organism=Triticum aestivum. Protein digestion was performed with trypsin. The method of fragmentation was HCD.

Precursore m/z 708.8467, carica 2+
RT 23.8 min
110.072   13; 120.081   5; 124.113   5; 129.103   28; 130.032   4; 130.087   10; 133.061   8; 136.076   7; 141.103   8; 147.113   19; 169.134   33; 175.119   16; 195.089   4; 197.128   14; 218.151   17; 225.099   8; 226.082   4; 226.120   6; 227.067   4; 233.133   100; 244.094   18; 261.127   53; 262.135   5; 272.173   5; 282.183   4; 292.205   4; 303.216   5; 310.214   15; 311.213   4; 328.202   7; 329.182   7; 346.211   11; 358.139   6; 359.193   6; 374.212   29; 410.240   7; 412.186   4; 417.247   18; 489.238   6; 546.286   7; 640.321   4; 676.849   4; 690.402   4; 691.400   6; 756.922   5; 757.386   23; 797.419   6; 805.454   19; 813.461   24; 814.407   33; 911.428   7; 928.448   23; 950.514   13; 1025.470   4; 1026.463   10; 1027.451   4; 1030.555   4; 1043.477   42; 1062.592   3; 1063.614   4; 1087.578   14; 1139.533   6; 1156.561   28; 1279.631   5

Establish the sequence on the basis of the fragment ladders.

From precursor m/z 708.8467 and charge 2+, the neutral mass comes to 1415.679 Da.

The y-ion series, read from the C-terminus, with a start of 19.018 (water plus a proton):
y1 147.113: +128.095 = K
y2 218.151: +71.038 = A
y3 346.211: +128.060 = Q
y4 417.247: +71.036 = A
y5 546.286: +129.039 = E
y7 757.386: +211.100 = a gap that fits N + P (order open)
y8 814.407: +57.021 = G
y9 928.448: +114.041 = N
y10 1043.477: +115.029 = D
y11 1156.561: +113.084 = L/I
What remains between the final y ion and the whole peptide (MH+)? 260.13 = a gap that fits L/I + M(+15.99), or P + Y (order open)

Take a proton (1.007) as the start and read the b series from the N-terminus:
b2 261.127: +260.120 = a gap that fits L/I + M(+15.99), or P + Y (order open)
b3 374.212: +113.085 = L/I
b4 489.238: +115.026 = D

These singly charged ions give only part of the sequence: [gap 260.120]LDNG[gap 211.100]EAQAK. Mass does not tell L from I, so L stands for either.

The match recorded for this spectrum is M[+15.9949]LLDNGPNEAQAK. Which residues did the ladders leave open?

260.120 Da is M[+15.9949]L, whose residues add up to 260.119.
211.100 Da is PN, whose residues add up to 211.096.
Calculated mass 1415.671 Da; observed 1415.679 Da.

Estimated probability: 90%
Interpreted peaks:
a_2	233.133
b_2	261.127
y_10	1043.477
y_8	814.407
b_3	374.212
y_1-H2O	129.103
y_11	1156.561
y_7	757.386
y_9	928.448
y_1	147.113
internal NE	244.094
y_4	417.247
y_2	218.151
b_3-CH4SO	310.214
b_2-CH4SO	197.128
y_3	346.211
y_1-NH3	130.087
y_9-NH3	911.428
y_5	546.286
y_3-NH3	329.182
y_11-NH3	1139.533
b_4	489.238
y_10-H2O	1025.470
parent-CH4SO++	676.849
internal NE-H2O	226.082
internal PNEA	412.186